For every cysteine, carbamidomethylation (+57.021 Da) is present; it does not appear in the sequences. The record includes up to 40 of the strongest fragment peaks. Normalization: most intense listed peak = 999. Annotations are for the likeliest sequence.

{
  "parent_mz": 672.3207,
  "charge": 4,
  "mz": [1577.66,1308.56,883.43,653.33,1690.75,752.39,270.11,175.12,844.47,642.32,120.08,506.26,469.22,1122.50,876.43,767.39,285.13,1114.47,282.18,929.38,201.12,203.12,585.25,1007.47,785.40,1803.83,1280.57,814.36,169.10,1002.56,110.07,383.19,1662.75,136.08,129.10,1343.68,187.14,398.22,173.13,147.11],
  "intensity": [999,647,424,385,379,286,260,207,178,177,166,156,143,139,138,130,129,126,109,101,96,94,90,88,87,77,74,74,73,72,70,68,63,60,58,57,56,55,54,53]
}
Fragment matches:
175.12: y1 +R
506.26: y4 +TTE
653.33: y5 +F
752.39: y6 +V
883.43: y7 +M
642.32: b6
876.43: b8 +PH
1007.47: b9 +M
1122.50: b10 +D
1308.56: b12 +GE
1577.66: b15 +PGD
1690.75: b16 +L
1803.83: b17 +I
1280.57: a12
1662.75: a16
270.11: int PGD
383.19: int PGDL
110.07: imm H
120.08: imm F
Match: LRGEGEPHMDGEPGDLIMVFTTER
Confidence: 0.99
Alternative assignments: none
Modified residues: none; Matched intensity: 72%; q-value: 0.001; Residues the ladder does not order: L1-E6, P7-H8, G11-E12, P13-D15, T21-E23

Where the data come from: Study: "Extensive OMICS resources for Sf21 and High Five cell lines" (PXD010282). Species in the dataset: Spodoptera frugiperda and Trichoplusia ni. Sample conditions: strain: Sf21; material: cells; extract: tryptic peptides, high pH reversed-phase prefractionated; method: MaxQuant Andromeda peak list, HCD FTMS. The proteins had been digested by trypsin. Processing: isotope clusters collapsed and converted to charge 1; other peaks left as measured.